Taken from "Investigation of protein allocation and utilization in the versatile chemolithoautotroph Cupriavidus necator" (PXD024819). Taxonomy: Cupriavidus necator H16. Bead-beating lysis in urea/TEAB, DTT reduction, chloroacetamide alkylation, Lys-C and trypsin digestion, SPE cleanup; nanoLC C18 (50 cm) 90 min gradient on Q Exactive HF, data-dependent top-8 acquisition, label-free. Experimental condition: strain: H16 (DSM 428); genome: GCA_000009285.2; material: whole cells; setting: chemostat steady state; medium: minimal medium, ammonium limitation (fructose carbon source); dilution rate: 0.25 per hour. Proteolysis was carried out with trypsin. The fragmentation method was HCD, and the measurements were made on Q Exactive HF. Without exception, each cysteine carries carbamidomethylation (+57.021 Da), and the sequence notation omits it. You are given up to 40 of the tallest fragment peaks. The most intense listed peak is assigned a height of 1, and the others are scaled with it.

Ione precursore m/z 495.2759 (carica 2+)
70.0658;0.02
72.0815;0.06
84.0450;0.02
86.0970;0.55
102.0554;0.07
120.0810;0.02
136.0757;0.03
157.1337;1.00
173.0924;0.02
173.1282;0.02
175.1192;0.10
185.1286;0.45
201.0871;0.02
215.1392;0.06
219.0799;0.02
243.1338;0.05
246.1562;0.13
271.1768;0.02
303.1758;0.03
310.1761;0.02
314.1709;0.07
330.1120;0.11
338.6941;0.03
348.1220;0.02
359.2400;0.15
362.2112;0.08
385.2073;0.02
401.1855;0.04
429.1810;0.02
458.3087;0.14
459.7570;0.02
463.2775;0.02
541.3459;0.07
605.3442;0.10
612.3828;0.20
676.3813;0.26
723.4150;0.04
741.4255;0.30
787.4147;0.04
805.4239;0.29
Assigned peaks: 72.0815 is imm V | 84.0450 is imm E-H2O | 86.0970 is imm L/I | 102.0554 is imm E | 157.1337 is a2 | 173.0924 is int EA-CO | 175.1192 is y1 | 185.1286 is b2 | 201.0871 is int EA | 215.1392 is int LE-CO | 219.0799 is int AM(ox) | 243.1338 is int LE | 246.1562 is y2 | 271.1768 is y5-CH4SO++ | 303.1758 is y5++ | 314.1709 is b3 | 330.1120 is int EAM(ox)-H2O | 338.6941 is y6++ | 348.1220 is int EAM(ox) | 359.2400 is y3 | 385.2073 is b4 | 458.3087 is y4 | 459.7570 is y8++ | 463.2775 is p-CH4SO++ | 541.3459 is y5-CH4SO | 605.3442 is y5 | 612.3828 is y6-CH4SO | 676.3813 is y6 | 741.4255 is y7-CH4SO | 787.4147 is y7-H2O | 805.4239 is y7
Assignment: ALEAM(ox)VLAR
Certainty: near certain
Alternatives: none found
Formula: C42H76N12O13S
Precursor mass error: -0.3 ppm
Intensity explained: 94%
Specificity: one end was not made by the enzyme